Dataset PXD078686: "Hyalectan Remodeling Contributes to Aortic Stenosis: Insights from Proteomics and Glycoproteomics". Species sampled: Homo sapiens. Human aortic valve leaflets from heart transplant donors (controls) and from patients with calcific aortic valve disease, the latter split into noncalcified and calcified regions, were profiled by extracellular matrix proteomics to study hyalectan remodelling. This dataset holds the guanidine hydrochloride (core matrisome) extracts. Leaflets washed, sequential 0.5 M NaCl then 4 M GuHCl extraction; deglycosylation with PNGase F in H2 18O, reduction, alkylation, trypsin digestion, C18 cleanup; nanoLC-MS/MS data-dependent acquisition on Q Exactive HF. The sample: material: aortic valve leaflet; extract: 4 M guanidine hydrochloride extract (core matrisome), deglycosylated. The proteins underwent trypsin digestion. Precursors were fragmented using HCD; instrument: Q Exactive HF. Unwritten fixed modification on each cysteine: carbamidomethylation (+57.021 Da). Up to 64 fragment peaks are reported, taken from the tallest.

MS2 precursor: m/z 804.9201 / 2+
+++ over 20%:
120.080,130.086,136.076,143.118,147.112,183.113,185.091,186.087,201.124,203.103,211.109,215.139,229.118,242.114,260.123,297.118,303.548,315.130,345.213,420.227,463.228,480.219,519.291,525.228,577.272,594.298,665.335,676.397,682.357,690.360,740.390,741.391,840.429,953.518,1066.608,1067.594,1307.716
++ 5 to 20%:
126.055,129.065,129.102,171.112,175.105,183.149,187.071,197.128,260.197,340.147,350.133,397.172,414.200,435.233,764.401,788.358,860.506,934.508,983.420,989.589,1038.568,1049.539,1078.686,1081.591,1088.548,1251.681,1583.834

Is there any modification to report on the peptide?
None.

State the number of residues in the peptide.
It has 14 residues.

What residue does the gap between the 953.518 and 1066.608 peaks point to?
gap=113.090; residue=leucine or isoleucine (L/I); residue mass=113.084

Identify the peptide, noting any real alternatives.
EVEGQILGTYVCIK
Est. probability: 0.99

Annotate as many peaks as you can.
840.429 = y7, 201.124 = a2, 136.076 = immonium Y, 953.518 = y8, 420.227 = y3, 315.130 = internal EGQ, 297.118 = internal EGQ-H2O, 211.109 = b2-H2O, 130.086 = y1-NH3, 1066.608 = y9, 229.118 = b2, 186.087 = internal GQ, 147.112 = y1, 665.335 = y5-NH3, 682.357 = y5, 143.118 = internal LG-CO, 519.291 = y4, 525.228 = b5-H2O, 740.390 = y13^2+, 340.147 = b3-H2O, 414.200 = internal VEGQ, 129.102 = y1-H2O, 260.197 = y2, 397.172 = b4-H2O, 1251.681 = y11, 171.112 = internal LG, 187.071 = internal EG

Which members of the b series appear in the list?
b2.

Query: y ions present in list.
y1, y2, y3, y4, y5, y7, y8, y9, y11 and y13.